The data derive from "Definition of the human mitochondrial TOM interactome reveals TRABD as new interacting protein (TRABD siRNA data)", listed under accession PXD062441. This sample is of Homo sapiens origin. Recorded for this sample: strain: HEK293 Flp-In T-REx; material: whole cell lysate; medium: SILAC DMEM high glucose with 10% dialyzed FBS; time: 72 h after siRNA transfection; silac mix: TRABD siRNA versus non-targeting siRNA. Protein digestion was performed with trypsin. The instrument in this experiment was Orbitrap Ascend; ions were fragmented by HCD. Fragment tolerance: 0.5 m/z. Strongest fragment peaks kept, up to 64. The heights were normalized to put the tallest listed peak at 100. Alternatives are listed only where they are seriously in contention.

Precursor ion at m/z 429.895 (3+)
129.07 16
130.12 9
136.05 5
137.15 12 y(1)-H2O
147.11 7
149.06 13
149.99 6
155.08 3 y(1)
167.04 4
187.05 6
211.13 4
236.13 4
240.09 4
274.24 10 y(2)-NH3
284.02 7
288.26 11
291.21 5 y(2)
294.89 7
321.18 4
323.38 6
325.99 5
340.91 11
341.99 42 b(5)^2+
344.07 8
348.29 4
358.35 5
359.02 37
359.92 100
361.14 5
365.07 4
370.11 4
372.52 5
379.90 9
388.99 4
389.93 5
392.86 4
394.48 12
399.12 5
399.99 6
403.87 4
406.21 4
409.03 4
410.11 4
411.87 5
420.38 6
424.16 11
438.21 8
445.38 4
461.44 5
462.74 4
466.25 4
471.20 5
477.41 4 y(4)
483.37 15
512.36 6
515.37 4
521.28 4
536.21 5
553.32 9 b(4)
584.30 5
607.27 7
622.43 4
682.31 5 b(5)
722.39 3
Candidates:
- R[Label:13C(6)15N(4)]QEEEESVK[Label:13C(6)15N(2)]K[Label:13C(6)15N(2)]: confident
Mods: a heavy SILAC label on R1, a heavy SILAC label on K9 and a heavy SILAC label on K10 | Molecular formula: C33[13C]18H88N8[15N]8O21 | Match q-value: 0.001 | Source protein: YTH domain-containing family protein 2 (YTHDF2, Q9Y5A9) | Protein's organism: Homo sapiens